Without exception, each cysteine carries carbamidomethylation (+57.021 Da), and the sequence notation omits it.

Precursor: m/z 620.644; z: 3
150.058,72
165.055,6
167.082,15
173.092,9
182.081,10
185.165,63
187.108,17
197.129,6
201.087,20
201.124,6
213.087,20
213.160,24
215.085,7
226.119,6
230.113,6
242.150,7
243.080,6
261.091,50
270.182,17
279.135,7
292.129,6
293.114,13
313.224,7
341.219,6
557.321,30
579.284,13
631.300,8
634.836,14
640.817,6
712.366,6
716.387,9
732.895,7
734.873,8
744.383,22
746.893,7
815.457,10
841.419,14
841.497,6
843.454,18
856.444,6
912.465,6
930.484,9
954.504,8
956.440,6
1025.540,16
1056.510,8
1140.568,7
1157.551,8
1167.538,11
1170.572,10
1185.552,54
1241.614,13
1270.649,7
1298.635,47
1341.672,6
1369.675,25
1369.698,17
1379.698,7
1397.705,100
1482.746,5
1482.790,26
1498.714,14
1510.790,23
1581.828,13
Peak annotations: [(150.058, "y1 +M"), (213.160, "b2 +VL"), (270.182, "b3 +G"), (341.219, "b4 +A"), (841.497, "b8"), (634.836, "b12^2"), (1397.705, "b13 +E"), (1510.790, "b14 +I"), (1581.828, "b15 +A"), (261.091, "y2-18"), (1379.698, "b13-18"), (746.893, "b14-18^2"), (185.165, "a2"), (313.224, "a4"), (1482.790, "a14"), (230.113, "int(GAT)"), (242.150, "int(LGA)")]
Peptide matches:
#1 VLGATDKRPSNEEIAEM - almost certain, 99%
Theoretical neutral mass: 1858.9095 Da | Explained intensity: 43% | Bond coverage: 9 of 16 | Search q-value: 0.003 | Source protein: Guanyl-specific ribonuclease pgl-3 (pgl-3, G5EBV6) | Location: 47-63 | Taxon: Caenorhabditis elegans | Measured neutral mass: 1858.910 Da | Cleavage: one end was not made by the enzyme | Order taken from the database: V1-L2, T5-R8, P9-E12

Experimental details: Sample origin: Caenorhabditis elegans. The sample: strain: syp-4::ha(ie29); gfp::cosa-1(meIs8); genotype: HA-tagged SYP-4, GFP-tagged COSA-1; material: meiotic nuclei from germline; time: young adult (48 hours after L1); medium: peptone-enriched nematode growth medium with E. coli OP50; treatment: bait: anti-HA antibody (SYP-4::HA); extract: anti-HA immunoprecipitation, in-gel digestion. The digestion used chymotrypsin.